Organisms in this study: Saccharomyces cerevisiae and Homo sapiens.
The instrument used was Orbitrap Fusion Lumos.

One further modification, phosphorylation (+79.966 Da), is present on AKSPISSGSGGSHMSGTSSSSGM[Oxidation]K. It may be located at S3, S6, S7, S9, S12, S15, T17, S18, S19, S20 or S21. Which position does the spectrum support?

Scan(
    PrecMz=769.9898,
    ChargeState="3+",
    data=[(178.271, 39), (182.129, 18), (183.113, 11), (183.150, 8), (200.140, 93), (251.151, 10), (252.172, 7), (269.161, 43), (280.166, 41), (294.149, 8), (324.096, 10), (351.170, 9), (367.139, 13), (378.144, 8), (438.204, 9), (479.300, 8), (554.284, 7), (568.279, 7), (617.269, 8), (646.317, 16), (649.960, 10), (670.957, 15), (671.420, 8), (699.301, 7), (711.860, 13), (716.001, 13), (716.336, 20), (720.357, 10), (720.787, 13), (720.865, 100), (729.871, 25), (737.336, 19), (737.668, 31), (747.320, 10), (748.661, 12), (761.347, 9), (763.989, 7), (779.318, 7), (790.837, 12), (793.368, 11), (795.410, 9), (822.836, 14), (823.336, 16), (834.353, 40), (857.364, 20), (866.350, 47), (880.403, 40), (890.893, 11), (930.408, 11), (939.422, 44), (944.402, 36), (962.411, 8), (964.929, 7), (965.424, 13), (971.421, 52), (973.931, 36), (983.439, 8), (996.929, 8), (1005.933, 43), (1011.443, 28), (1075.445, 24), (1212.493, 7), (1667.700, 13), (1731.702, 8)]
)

Fits S3, not S6: b3 at 367.139, y19++ at 866.350 and y21++ at 971.421. ion(s): y18++ at 822.836, y19++ at 866.350 and y21++ at 971.421 | fits: S3 | does not fit: S7. Evidence: y18++ at 822.836, y19++ at 866.350 and y21++ at 971.421. Fits S3. Does not fit S9. So it is S3: AKS[Phospho]PISSGSGGSHMSGTSSSSGM[Oxidation]K.

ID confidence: very high
Peak labels: 294.149 y2 +M[Oxidation]K; 351.170 y3 +G; 438.204 y4 +S; 699.301 y7 +SSS; 857.364 y9 +GT; 944.402 y10 +S; 1075.445 y11 +M; 1212.493 y12 +H; 779.318 y17++; 822.836 y18++ +S; 1731.702 y19 +S; 866.350 y19++; 971.421 y21++ +PI; 200.140 b2 +AK; 367.139 b3 +S[Phospho]; 617.269 b13++; 793.368 y9-CH4SO; 880.403 y10-CH4SO; 1011.443 y11-CH4SO; 747.320 y17-CH4SO++; 790.837 y18-CH4SO++; 1667.700 y19-CH4SO; 834.353 y19-CH4SO++; 939.422 y21-CH4SO++; 962.411 y21-H2O++; 1005.933 y22-H3PO4++; 182.129 b2-H2O; 183.113 b2-NH3; 269.161 b3-H3PO4; 479.300 b5-H3PO4; 568.279 b13-H3PO4++; 930.408 b21-H3PO4++; 737.336 precursor-H3PO4+++; 748.661 precursor-CH4SO+++; 763.989 precursor-H2O+++; 378.144 internal-S[Phospho]PI; 737.668 precursor-H3PO4+++ isotope; 823.336 y18++ isotope